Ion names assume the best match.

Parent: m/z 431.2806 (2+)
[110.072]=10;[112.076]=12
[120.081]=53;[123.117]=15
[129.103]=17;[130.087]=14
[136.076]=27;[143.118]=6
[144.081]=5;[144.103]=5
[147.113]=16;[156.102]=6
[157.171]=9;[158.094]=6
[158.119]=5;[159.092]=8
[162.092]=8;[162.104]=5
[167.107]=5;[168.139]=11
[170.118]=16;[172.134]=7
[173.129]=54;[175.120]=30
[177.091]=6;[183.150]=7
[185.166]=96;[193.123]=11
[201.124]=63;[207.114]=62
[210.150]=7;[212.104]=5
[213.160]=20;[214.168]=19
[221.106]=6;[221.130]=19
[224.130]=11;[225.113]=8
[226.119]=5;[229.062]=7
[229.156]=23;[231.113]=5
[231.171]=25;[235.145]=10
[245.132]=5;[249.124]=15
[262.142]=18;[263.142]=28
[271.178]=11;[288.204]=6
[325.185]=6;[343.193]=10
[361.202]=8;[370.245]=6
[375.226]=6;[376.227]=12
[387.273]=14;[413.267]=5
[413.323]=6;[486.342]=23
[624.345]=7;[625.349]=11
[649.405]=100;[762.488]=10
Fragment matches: 136.076 = immonium Y, 158.094 = y1-NH3, 175.120 = y1, 185.166 = a2, 213.160 = b2, 271.178 = y2-NH3, 288.204 = y2, 370.245 = y3-NH3, 376.227 = b3, 387.273 = y3, 486.342 = y4, 649.405 = y5, 762.488 = y6
Peptide: VIYVVLR - almost certain
Elemental formula: C42H72N10O9; Calculated mass: 860.5484 Da; Precursor error: -2.0 ppm; Share of listed intensity explained: 33%; Cleavages seen: 6 of 6; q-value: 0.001; Precursor neutral mass: 860.547 Da; Residues whose order the peaks leave open: none

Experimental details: The sample analysed here came from Drosophila melanogaster. S2 cells transfected with HA- or Flag-tagged Gox; RIPA lysis; immunoprecipitation with antibody magnetic beads; digestion; nanoLC C18 with LTQ-Orbitrap Velos Pro (CID, experiment 1) or Orbitrap Eclipse with Aurora column (HCD, experiments 2-3), data-dependent. Sample conditions: strain: Schneider 2 (S2) cells; material: cultured cells; medium: Sf-900II serum-free medium. The digesting enzyme was trypsin.